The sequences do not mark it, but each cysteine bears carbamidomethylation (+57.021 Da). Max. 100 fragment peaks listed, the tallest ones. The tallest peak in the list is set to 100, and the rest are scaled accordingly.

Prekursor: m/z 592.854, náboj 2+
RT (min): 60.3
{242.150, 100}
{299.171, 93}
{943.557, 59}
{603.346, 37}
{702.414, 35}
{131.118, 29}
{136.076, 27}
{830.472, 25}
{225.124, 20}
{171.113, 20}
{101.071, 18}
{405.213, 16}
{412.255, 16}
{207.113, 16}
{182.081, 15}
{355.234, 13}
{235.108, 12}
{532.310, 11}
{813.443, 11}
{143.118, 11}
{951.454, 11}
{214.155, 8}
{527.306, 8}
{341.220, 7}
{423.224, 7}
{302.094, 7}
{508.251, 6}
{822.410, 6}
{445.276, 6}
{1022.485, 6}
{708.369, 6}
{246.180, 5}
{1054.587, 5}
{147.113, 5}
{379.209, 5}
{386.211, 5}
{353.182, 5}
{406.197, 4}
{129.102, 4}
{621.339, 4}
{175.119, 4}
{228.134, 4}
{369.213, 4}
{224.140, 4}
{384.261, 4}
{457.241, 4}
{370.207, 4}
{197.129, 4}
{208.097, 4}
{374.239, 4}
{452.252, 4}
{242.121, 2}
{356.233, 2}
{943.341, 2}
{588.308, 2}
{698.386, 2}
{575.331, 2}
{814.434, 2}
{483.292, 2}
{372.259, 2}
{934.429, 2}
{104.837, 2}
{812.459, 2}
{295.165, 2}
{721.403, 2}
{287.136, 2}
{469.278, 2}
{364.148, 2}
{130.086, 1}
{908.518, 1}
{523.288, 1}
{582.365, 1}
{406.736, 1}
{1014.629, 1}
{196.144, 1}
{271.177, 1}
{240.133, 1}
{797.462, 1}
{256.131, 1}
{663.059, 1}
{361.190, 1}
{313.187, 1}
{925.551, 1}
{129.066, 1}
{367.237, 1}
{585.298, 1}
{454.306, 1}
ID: LQLQVASAQVK [99%]
Mods: none; Calculated mass: 1183.6925 Da; Share of listed intensity explained: 68%; Cleavages seen: 9 of 10; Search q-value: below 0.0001; Protein match: 3-phosphoshikimate 1-carboxyvinyltransferase (aroA, A0A3S6QLM9); Residues: 162-172; Protein's organism: Liquorilactobacillus hordei; Stretches of unproven order: L1-Q2
Annotated peaks: y1 (147.113), y2 (246.180), y3 (374.239), y4 (445.276), y5 (532.310), y6 (603.346), y7 (702.414), y8 (830.472), y9 (943.557), b2 (242.150), b3 (355.234), b4 (483.292), b5 (582.365), y1-18 (129.102), y1-17 (130.086), y8-18 (812.459), y8-17 (813.443), y8-18(2+) (406.736), y9-18 (925.551), y10-17 (1054.587), y10-18(2+) (527.306), b2-18 (224.140), b2-17 (225.124), a2 (214.155), internal VA-28 (143.118), internal VA (171.113), internal QV (228.134), internal SAQ (287.136), internal QVA (299.171), internal LQV (341.220), internal QLQ (370.207), internal LQVA (412.255), internal QLQV (469.278), imm(Q) (101.071)
Probable co-eluting peptide: YAENSLEGFR/2 at m/z 593.28, with y1 (175.119), b2 (235.108), b3 (364.148), y3 (379.209), y4 (508.251), y5 (621.339), y6 (708.369), y7 (822.410), y8 (951.454), y9 (1022.485)

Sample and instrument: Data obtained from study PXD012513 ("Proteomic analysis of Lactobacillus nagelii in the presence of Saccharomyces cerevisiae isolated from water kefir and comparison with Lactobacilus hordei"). Cultures TCA-precipitated, acetone washed, urea lysis with glass-bead disruption, DTT reduction, chloroacetamide alkylation, trypsin digestion, C18 desalting; nanoLC C18 120 min gradient on Q Exactive HF, data-dependent HCD, label-free. Recorded for this sample: organism: Liquorilactobacillus hordei; strain: TMW 1.1822; material: whole culture cells; treatment: none (single culture); time: 10 hour; medium: water kefir medium. The digestion used trypsin. The spectra come from Q Exactive HF, and fragmentation was by HCD.